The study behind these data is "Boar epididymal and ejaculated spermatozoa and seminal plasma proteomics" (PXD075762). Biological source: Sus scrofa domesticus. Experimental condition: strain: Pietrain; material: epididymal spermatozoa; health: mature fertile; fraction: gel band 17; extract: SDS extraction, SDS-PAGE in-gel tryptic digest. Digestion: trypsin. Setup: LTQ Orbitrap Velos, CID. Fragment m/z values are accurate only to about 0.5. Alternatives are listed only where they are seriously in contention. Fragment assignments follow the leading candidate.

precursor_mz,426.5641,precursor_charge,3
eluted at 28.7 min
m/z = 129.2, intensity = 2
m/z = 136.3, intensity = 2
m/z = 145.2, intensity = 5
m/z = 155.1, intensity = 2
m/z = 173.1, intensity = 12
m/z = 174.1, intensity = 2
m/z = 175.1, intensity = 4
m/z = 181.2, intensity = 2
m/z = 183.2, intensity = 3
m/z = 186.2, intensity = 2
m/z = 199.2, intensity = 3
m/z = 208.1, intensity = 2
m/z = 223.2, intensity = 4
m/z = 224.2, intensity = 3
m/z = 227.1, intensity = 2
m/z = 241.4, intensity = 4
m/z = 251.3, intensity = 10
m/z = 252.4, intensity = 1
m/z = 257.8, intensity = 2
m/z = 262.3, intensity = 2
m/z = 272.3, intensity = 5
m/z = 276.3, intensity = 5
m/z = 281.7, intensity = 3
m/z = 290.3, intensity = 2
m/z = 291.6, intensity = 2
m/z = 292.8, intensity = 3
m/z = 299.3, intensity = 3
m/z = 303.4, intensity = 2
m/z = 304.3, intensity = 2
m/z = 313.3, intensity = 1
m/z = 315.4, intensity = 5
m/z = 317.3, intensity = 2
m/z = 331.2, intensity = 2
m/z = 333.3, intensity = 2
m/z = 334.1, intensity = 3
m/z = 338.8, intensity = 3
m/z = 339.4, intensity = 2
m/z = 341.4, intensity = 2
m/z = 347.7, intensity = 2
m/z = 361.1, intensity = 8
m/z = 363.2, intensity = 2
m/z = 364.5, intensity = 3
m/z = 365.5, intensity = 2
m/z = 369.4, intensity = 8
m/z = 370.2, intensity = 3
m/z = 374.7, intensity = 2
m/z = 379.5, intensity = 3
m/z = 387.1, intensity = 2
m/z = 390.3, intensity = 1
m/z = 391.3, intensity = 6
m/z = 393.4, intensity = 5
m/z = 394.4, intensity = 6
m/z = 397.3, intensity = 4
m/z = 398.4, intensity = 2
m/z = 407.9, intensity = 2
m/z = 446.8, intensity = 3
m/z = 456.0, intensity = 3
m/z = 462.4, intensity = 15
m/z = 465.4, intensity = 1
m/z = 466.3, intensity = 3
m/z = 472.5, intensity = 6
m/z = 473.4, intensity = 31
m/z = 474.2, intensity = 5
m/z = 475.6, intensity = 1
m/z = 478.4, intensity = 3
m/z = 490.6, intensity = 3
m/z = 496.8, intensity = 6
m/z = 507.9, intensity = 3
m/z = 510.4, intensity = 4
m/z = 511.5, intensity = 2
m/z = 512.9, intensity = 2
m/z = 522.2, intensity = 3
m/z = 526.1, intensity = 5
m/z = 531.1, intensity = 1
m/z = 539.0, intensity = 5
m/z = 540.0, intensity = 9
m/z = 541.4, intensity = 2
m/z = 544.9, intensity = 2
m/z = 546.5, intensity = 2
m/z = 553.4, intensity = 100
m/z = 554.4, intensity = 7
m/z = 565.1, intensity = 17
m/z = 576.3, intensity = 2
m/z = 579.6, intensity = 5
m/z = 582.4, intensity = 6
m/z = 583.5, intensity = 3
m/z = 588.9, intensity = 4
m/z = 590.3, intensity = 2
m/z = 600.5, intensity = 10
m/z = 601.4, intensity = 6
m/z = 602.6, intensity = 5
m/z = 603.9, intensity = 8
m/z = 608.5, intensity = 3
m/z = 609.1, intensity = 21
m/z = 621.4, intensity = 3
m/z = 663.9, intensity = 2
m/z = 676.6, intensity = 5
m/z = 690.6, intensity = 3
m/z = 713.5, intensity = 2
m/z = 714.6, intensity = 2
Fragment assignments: 175.1 = y(1), 466.3 = y(3), 473.4 = y(7)++, 553.4 = y(8)++, 603.9 = y(9)++, 173.1 = b(2)
Top hit: ATC(+57.02)LRPLYQR
Confidence: high
Elemental formula: C55H92N18O15S | Cleavages seen: 5 of 9 | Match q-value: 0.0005 | Source protein: Serine/threonine-protein phosphatase with EF-hands (PPEF1, A0A8D1HS82) | Stretches of unproven order: L4-L7, Y8-Q9